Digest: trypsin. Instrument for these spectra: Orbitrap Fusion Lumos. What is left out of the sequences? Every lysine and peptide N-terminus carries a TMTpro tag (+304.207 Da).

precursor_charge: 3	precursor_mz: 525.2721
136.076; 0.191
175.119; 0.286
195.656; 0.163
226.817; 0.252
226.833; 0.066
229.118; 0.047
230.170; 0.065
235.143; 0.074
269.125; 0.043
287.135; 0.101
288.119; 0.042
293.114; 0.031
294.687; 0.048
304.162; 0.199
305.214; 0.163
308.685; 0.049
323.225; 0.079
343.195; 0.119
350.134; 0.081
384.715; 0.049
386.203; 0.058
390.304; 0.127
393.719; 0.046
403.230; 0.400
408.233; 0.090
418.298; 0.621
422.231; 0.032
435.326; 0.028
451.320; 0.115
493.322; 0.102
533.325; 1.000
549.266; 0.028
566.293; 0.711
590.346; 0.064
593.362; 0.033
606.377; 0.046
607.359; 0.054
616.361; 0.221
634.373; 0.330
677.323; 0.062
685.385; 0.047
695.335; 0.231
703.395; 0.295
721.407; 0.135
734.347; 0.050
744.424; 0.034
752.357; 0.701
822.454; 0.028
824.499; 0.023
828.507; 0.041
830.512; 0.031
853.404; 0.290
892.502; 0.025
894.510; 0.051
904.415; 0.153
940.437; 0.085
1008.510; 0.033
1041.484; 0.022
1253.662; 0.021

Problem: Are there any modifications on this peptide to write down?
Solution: No modifications to list.

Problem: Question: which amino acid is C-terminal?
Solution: It is arginine (R).

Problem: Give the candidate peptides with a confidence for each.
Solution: IDTSTGEYVER
Chance of being right: 99%

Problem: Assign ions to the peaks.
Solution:
b2	533.325
y4	566.293
y6	752.357
b1	418.298
y3	403.230
b3	634.373
b4-H2O	703.395
y7	853.404
y1	175.119
y5	695.335
b3-H2O	616.361
y2	304.162
immonium Y	136.076
whole tag	305.214
b4	721.407
a1	390.304
y2-NH3	287.135
y8	940.437
GEY internal	350.134
y5-H2O	677.323
y3-NH3	386.203
y6-H2O	734.347
VE internal	229.118
a3	606.377
TGE internal	288.119
b7	1008.510
EY internal	293.114
y4-NH3	549.266
b5	822.454
y9	1041.484

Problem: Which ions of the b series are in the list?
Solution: b1, b2, b3, b4, b5 and b7.

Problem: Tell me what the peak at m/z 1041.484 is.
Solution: m/z 1041.484 is identified as y9, representing the last 9 residues (TSTGEYVER), charge 1+.